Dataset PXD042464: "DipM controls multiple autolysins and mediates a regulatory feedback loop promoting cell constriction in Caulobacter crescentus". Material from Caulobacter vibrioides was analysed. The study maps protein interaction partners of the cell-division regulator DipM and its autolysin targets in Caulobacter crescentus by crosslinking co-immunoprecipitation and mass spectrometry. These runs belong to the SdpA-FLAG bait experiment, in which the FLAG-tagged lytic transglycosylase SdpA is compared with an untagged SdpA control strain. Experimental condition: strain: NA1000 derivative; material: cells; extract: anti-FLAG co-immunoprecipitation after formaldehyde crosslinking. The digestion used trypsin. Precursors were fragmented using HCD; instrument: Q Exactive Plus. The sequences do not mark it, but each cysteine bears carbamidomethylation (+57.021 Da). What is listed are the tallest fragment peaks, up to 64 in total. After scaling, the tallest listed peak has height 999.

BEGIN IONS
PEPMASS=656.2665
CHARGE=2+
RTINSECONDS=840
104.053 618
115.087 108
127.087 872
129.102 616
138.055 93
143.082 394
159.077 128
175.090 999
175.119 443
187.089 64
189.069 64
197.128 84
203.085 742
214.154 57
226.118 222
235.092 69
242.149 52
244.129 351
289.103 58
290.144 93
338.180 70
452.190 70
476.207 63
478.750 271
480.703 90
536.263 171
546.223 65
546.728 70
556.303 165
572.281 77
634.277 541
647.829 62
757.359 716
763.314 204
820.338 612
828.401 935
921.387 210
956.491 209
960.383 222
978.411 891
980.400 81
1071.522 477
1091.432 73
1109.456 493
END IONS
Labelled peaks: {"175.119": "y1", "290.144": "y2", "476.207": "y4", "634.277": "y6", "763.314": "y7", "820.338": "y8", "921.387": "y9", "978.411": "y10", "1109.456": "y11", "203.085": "b2", "452.190": "y9-H2O^2+", "960.383": "y10-H2O", "480.703": "y10-H2O^2+", "1091.432": "y11-H2O", "546.223": "y11-H2O^2+", "175.090": "a2", "159.077": "internal GT", "189.069": "internal MG", "104.053": "imm. M", "546.728": "y11-H2O^2+ isotope"}
Shortlist: {"AMMGTGEGTGEDR": 0.99}
Monoisotopic mass: 1310.5231 Da; Explained intensity: 52%; Source protein: Cell division protein FtsZ (ftsZ, B8H080); Location: 227-239; Species: Caulobacter vibrioides; Order not shown by the fragments: A1-M2, G8-T9, G10-E11